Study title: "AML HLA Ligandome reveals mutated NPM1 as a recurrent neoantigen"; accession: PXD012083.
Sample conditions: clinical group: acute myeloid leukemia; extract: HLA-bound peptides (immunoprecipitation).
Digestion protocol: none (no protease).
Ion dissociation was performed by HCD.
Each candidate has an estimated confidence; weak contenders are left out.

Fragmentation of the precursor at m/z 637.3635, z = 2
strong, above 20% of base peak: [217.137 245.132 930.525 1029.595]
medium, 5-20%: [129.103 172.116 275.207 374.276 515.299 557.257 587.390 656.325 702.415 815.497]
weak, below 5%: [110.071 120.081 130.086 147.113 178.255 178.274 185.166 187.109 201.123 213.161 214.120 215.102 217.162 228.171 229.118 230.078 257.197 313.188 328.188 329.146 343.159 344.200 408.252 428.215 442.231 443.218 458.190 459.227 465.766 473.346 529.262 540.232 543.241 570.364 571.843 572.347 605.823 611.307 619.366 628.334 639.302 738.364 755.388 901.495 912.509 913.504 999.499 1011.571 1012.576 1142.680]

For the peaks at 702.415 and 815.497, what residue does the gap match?
That is a gap of 113.082, so it matches leucine or isoleucine (L/I) (residue mass 113.084).

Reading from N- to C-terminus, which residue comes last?
Lysine, symbol K.

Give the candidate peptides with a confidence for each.
MIVDLDNVVKK
Confidence in the match: very strong

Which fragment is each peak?
129.103 = y1-H2O, 130.086 = y1-NH3, 147.113 = y1, 185.166 = internal IV-CO, 187.109 = internal VD-CO, 201.123 = internal DL-CO, 213.161 = internal IV, 214.120 = internal NV, 215.102 = internal VD, 217.137 = a2, 228.171 = internal VK, 229.118 = internal DL, 230.078 = internal DN, 245.132 = b2, 257.197 = y2-H2O, 275.207 = y2, 313.188 = internal NVV, 328.188 = internal IVD, 329.146 = internal DNV, 343.159 = internal LDN, 344.200 = b3, 374.276 = y3, 408.252 = y7^2, 428.215 = internal DNVV, 442.231 = internal LDNV, 458.190 = internal DLDN, 459.227 = b4, 465.766 = y8^2, 473.346 = y4, 515.299 = y9^2, 570.364 = y5-NH3, 571.843 = y10^2, 572.347 = y10^2 isotope, 587.390 = y5, 702.415 = y6, 815.497 = y7, 912.509 = y8-H2O, 913.504 = y8-NH3, 930.525 = y8, 1012.576 = y9-NH3, 1029.595 = y9, 1142.680 = y10

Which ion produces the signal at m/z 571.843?
The peak at m/z 571.843 comes from y10^2, that is, the last 10 residues (IVDLDNVVKK), charge 2+.

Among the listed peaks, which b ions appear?
b2, b3 and b4.

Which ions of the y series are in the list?
y1, y2, y3, y4, y5, y6, y7, y8, y9 and y10.